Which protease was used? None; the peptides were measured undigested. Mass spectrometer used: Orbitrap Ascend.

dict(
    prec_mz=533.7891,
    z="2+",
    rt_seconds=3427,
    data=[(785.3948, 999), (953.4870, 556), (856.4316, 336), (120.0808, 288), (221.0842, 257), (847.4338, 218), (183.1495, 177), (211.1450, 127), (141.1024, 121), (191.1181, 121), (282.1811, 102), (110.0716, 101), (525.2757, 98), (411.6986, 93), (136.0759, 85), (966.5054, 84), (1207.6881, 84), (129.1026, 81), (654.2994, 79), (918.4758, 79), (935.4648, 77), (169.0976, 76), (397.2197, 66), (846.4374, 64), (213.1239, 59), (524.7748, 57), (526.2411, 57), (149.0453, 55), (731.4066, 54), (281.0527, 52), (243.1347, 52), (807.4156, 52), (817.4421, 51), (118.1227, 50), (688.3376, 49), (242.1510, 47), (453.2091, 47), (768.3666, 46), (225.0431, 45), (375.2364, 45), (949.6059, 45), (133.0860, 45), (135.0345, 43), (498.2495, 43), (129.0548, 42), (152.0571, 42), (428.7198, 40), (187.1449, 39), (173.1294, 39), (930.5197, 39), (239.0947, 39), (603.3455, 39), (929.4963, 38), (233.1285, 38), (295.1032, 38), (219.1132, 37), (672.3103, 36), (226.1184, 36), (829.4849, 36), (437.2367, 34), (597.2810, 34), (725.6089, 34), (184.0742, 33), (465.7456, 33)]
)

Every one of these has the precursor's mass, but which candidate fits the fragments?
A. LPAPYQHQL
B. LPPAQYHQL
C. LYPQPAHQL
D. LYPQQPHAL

Answer: A

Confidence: 99%
Assignments: 397.2197: y3, 525.2757: y4, 688.3376: y5, 785.3948: y6, 856.4316: y7, 428.7198: y7^2, 953.4870: y8, 211.1450: b2, 282.1811: b3, 807.4156: b7, 242.1510: y2-H2O, 243.1347: y2-NH3, 768.3666: y6-NH3, 183.1495: a2, 141.1024: int PA-CO, 169.0976: int PA, 526.2411: int PYQH, 654.2994: int PYQHQ, 110.0716: immonium H, 136.0759: immonium Y
Likely interfering peptide: FADQEVRSL (2+), giving 219.1132: b2, 375.2364: y3, 603.3455: y5, 731.4066: y6, 846.4374: y7